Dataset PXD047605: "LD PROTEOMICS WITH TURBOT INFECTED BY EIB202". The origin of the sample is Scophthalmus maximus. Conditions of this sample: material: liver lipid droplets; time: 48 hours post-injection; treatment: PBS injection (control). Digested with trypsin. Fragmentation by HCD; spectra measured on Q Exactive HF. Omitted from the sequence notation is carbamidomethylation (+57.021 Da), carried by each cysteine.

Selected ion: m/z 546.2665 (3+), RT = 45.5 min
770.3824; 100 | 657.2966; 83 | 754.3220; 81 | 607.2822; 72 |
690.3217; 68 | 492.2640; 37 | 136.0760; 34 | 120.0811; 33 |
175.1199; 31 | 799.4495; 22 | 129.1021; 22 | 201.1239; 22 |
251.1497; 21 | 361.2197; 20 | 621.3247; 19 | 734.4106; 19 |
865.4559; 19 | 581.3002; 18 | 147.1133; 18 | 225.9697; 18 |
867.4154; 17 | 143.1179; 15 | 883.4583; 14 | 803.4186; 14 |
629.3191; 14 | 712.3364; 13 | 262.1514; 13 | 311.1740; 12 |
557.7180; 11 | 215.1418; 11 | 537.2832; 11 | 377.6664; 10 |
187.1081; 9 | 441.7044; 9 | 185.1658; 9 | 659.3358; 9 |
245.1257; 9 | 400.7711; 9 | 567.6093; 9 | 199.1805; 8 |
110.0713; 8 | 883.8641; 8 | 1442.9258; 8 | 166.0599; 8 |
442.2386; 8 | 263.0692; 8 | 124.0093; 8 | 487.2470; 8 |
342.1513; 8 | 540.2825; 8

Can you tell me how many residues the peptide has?
Residue count: 13.

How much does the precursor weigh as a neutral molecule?
Computed: 1635.778 Da. Method: (m/z − 1.00728) × 3.

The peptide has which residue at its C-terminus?
R, arginine.

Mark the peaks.
y1+ +R = 175.1199 | y2+ +S = 262.1514 | y3+ +V = 361.2197 | y4+ +M = 492.2640 | y5+ +D = 607.2822 | y6+ +M[Oxidation] = 754.3220 | y6++ = 377.6664 | y7+ +L = 867.4154 | b2+ +IH = 251.1497 | b5+ +EYN = 657.2966 | b6+ +I = 770.3824 | b7+ +L = 883.4583 | b7++ = 442.2386 | y2-NH3+ = 245.1257 | y6-CH4SO+ = 690.3217 | b7-H2O+ = 865.4559 | internal-VS = 187.1081 | internal-M[Oxidation]D = 263.0692 | imm. H = 110.0713 | imm. Y = 136.0760

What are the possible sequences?
IHEYNILM[Oxidation]DMVSR (99%)

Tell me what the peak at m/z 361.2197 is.
m/z 361.2197 is identified as y3+, representing the last 3 residues (VSR), charge 1+.

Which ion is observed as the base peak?
Ion b6+ is the peak at m/z 770.3824: the first 6 residues (IHEYNI), charge 1+.